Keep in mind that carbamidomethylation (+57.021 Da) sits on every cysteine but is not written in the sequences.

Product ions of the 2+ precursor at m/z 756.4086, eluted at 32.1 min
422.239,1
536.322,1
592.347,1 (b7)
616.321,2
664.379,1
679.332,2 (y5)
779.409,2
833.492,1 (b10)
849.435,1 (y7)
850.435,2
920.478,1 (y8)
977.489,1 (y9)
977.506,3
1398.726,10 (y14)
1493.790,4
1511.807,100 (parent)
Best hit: LPAGPVGAAVGFHYR - 0.90
Mods: none | Molecular formula: C71H106N20O17 | Precursor mass error: -1.2 ppm | Share of listed intensity explained: 88% | Cleavages seen: 5 of 14 | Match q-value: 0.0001 | Protein's organism: Caulobacter vibrioides | Order not fixed by the main ion series: P2-V6, A9-V10, G11-R15

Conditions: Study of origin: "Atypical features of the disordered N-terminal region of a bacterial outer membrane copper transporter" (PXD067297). The sample was obtained from Caulobacter vibrioides NA1000. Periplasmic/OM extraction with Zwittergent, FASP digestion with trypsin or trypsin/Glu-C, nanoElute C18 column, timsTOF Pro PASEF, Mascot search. Experimental condition: strain: NA1000; medium: PYE. The digesting enzyme was trypsin. The data come from timsTOF Pro.